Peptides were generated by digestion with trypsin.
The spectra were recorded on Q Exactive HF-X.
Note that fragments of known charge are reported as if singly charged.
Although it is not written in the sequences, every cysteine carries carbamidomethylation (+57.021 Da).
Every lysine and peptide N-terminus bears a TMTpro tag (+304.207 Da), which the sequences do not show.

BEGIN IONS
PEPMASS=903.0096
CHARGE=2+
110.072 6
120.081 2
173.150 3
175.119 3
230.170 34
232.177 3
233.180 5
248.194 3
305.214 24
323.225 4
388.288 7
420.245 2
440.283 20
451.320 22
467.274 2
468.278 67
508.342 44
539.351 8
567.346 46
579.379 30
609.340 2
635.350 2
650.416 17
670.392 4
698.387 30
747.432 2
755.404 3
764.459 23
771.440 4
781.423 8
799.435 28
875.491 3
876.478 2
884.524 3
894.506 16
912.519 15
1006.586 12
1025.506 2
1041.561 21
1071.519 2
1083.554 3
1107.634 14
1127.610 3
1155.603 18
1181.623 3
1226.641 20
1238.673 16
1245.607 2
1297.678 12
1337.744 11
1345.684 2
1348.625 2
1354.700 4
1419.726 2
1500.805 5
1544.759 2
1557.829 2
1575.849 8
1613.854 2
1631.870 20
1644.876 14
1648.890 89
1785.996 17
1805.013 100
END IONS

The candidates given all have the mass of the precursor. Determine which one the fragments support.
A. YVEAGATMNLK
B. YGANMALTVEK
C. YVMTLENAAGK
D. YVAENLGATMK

YVMTLENAAGK (C).

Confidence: 99%
Matched peaks:
ion	m/z
y(1)	451.32
y(2)	508.34
y(3)	579.38
y(4)	650.42
y(5)	764.46
y(7)	1006.59
y(8)	1107.63
y(9)	1238.67
y(10)	1337.74
b(1)	468.28
b(2)	567.35
b(3)	698.39
b(4)	799.44
b(5)	912.52
b(6)	1041.56
b(7)	1155.60
b(8)	1226.64
b(9)	1297.68
b(10)	1354.70
y(5)-17	747.43
y(6)-18	875.49
y(6)-17	876.48
b(4)-18	781.42
a(1)	440.28
a(2)	539.35
a(3)	670.39
a(4)	771.44
a(5)	884.52
a(7)	1127.61
parent	1805.01
tag ion	305.21